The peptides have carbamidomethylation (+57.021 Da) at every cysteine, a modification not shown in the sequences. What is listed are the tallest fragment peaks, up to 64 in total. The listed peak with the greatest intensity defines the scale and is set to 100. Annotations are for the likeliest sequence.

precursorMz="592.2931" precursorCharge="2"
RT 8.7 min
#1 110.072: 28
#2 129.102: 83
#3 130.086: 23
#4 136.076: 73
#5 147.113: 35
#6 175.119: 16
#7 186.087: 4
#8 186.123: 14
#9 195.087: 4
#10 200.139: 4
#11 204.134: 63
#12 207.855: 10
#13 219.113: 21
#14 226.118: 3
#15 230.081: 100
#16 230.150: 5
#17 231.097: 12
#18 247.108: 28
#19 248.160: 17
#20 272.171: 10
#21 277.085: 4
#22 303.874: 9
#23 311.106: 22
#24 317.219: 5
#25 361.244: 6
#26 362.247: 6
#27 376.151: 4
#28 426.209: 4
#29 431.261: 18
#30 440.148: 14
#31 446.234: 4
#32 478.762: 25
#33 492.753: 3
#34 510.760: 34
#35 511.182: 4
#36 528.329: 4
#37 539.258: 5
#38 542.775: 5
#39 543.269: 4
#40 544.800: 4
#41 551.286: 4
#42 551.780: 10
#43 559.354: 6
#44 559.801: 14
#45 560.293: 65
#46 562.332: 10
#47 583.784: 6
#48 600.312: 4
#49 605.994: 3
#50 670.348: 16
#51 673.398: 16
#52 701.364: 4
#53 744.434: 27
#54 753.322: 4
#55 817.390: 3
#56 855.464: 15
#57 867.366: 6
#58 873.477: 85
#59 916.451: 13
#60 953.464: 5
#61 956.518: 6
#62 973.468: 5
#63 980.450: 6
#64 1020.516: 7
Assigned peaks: y1 at 147.113, y2 at 204.134, y3 at 317.219, y4 at 431.261, y5 at 559.354, y6 at 673.398, y7 at 744.434, y8 at 873.477, y9 at 1020.516, y9^2 at 510.760, b2 at 311.106, b3 at 440.148, b4 at 511.182, b6 at 753.322, b7 at 867.366, b8 at 980.450, y1-H2O at 129.102, y1-NH3 at 130.086, y2-H2O at 186.123, y8-H2O at 855.464, y9-CH4SO at 956.518, y9-CH4SO^2 at 478.762, b2-CH4SO at 247.108, b3-CH4SO at 376.151, b8-CH4SO at 916.451, b9-CH4SO at 973.468, parent-CH4SO^2 at 560.293, int AN at 186.087, int M(+15.99)E at 277.085, Y immonium at 136.076
Top candidate: YM(+15.99)EANKNIGK
ID confidence: very high
Molecular formula: C50H82N14O17S
Theoretical neutral mass: 1182.5703 Da
Precursor error: +1.1 ppm
Explained intensity: 66%
Cleavages seen: 9 of 9
From protein: Quinone oxidoreductase PIG3 (TP53I3, Q53FA7)
Position in protein: 316-325
Measured neutral mass: 1182.572 Da

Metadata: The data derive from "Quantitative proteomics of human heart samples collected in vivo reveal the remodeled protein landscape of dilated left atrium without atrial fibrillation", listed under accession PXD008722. The analysed material came from Homo sapiens. Sample conditions: material: right atrium biopsy; clinical group: mitral valve regurgitation; fraction: 1. Digestion of the proteins employed trypsin. Acquired on Q Exactive with HCD.